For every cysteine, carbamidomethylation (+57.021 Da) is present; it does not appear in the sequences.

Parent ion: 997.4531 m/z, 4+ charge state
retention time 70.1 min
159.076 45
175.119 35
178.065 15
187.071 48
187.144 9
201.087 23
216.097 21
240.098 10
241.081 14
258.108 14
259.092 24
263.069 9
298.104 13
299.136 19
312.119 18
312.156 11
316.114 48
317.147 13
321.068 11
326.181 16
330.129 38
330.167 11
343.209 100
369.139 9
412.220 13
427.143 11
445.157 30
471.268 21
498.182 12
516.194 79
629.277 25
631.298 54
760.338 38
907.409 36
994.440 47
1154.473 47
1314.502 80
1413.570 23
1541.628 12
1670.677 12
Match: DAEEAISQTIDTIVDM(ox)IKNNVEQVCCSFECQPAR
ID confidence: 99%
PTMs: oxidation on M16
Elemental formula: C163H264N46O62S4
Intensity explained: 96%
Bond coverage: 17 of 33
Taxon: Homo sapiens
Measured neutral mass: 3985.783 Da
Order taken from the database: D1-A2, S7-V21, P32-A33
Matched peaks:
159.076 45 <a2>
175.119 35 <y1>
178.065 15 <?>
187.071 48 <b2>
187.144 9 <?>
201.087 23 <internal-AE>
216.097 21 <internal-SQ>
240.098 10 <internal-EQ-H2O>
241.081 14 <internal-EE-H2O>
258.108 14 <internal-EQ>
259.092 24 <internal-EE>
263.069 9 <internal-DM(ox)>
298.104 13 <b3-H2O>
299.136 19 <internal-SQT-H2O>
312.119 18 <internal-AEE-H2O>
312.156 11 <internal-TID-H2O>
316.114 48 <b3>
317.147 13 <internal-SQT>
321.068 11 <internal-CC>
326.181 16 <y3-NH3>
330.129 38 <internal-AEE>
330.167 11 <internal-TID>
343.209 100 <y3>
369.139 9 <?>
412.220 13 <?>
427.143 11 <b4-H2O>
445.157 30 <b4>
471.268 21 <y4>
498.182 12 <b5-H2O>
516.194 79 <b5>
629.277 25 <b6>
631.298 54 <y5>
760.338 38 <y6>
907.409 36 <y7>
994.440 47 <y8>
1154.473 47 <y9>
1314.502 80 <y10>
1413.570 23 <y11>
1541.628 12 <y12>
1670.677 12 <y13>

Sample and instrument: The specimen is from Homo sapiens. The digestion used trypsin. The peptide ions were fragmented by HCD; the mass spectrometer was Q Exactive.